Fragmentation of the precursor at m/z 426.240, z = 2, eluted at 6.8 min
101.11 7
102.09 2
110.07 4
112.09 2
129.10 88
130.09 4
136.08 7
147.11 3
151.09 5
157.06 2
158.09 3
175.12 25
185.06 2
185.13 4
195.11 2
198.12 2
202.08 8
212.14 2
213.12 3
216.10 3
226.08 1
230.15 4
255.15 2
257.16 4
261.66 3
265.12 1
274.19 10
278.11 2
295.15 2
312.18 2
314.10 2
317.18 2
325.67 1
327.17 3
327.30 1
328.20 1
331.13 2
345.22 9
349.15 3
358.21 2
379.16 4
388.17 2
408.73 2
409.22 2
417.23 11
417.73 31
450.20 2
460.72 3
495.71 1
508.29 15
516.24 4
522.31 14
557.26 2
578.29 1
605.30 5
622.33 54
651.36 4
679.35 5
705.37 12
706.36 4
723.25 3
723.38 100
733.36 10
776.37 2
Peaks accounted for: y6 at 723.38, y5 at 622.33, precursor-NH3++ at 417.73, y1 at 175.12, y4 at 508.29, y6-H2O at 705.37, precursor-H2O++ at 417.23, y2 at 274.19, y3 at 345.22, a1 at 101.11, Imm-Y at 136.08, y5-NH3 at 605.30, y2-NH3 at 257.16, b2 at 230.15, int TNY at 379.16, int TN at 216.10, int NYA at 349.15, y1-NH3 at 158.09, b2-NH3 at 213.12, b3-NH3 at 327.17, int TNYA at 450.20, b2-H2O at 212.14, Imm-R-NH3 at 112.09, int NY at 278.11, y3-NH3 at 328.20, b5 at 578.29
Call: KTNYAVR, probability 99%
Mods: none
Matched intensity: 61%
Cleavages seen: 6 of 6
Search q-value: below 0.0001
From protein: Aminotransferase class I/classII large domain-containing protein (AXG93_4689s1670, A0A176WKI5)
Residues: 18-24
Order not fixed by the main ion series: none

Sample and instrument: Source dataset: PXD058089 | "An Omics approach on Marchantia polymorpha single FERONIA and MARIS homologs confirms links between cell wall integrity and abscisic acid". Biological source: Marchantia polymorpha. Conditions of this sample: run type: fraction series; material: thallus with rhizoids; pooled conditions: Tak-1, Tak-2, Mpfer-1, Mpmri-1; extract: strong cation exchange fractionation; fraction: SCX fraction 8. The protein sample was treated with trypsin for digestion. Note that the data were acquired on Q Exactive Plus with HCD fragmentation.